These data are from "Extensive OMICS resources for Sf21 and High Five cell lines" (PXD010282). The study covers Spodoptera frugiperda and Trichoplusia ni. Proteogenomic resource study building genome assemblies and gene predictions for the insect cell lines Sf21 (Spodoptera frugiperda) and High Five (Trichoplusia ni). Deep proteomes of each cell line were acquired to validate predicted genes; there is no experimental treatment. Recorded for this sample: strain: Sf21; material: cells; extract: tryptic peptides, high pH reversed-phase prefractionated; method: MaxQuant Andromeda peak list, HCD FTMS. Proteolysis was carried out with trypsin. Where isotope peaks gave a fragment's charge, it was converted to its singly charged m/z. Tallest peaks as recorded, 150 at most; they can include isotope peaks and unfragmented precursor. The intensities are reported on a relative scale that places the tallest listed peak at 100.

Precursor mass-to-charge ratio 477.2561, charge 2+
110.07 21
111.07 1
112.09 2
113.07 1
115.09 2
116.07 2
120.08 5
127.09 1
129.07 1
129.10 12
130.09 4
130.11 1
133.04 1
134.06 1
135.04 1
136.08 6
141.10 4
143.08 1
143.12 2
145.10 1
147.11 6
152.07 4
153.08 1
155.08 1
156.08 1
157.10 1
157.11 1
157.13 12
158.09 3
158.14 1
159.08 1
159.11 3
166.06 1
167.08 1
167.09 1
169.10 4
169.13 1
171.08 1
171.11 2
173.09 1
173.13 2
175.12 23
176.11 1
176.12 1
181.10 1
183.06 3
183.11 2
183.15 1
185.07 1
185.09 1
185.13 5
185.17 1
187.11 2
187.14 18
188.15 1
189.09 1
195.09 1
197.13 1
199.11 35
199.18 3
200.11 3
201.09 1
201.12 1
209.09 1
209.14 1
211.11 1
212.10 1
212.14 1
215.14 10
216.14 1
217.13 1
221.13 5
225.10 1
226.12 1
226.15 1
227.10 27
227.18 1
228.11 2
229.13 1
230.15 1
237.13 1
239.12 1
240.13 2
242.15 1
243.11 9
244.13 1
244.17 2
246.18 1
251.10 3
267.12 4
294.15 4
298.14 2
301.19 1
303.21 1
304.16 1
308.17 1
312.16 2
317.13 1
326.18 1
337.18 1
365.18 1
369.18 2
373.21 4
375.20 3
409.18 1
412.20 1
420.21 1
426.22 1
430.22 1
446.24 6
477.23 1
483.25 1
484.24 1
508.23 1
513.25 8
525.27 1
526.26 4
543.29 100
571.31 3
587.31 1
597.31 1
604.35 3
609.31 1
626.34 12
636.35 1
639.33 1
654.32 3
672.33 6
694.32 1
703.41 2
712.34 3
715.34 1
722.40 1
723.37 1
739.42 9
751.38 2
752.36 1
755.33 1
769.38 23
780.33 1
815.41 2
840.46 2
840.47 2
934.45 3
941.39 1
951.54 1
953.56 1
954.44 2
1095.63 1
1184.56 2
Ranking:
1. LAPEPAAER (prob. 0.99)
Chemical formula: C41H68N12O14; Theoretical neutral mass: 952.4978 Da; Share of listed intensity explained: 37%; Cleavages seen: 7 of 8; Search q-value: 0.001; Neutral mass: 952.498 Da; Stretches of unproven order: L1-A2
Labelled peaks: y1 at 175.12, y2 at 304.16, y3 at 375.20, y4 at 446.24, y5 at 543.29, y6 at 672.33, y7 at 769.38, b2 at 185.13, y1-H2O at 157.11, y1-NH3 at 158.09, y5-H2O at 525.27, y5-NH3 at 526.26, y6-H2O at 654.32, y7-H2O at 751.38, y7-NH3 at 752.36, y8-NH3(2+) at 412.20, a2 at 157.13, int. PAA at 240.13, int. APE at 298.14, int. EPAA at 369.18, immonium R-NH3 at 112.09, a2 iso1 at 158.14, y1 iso1 at 176.12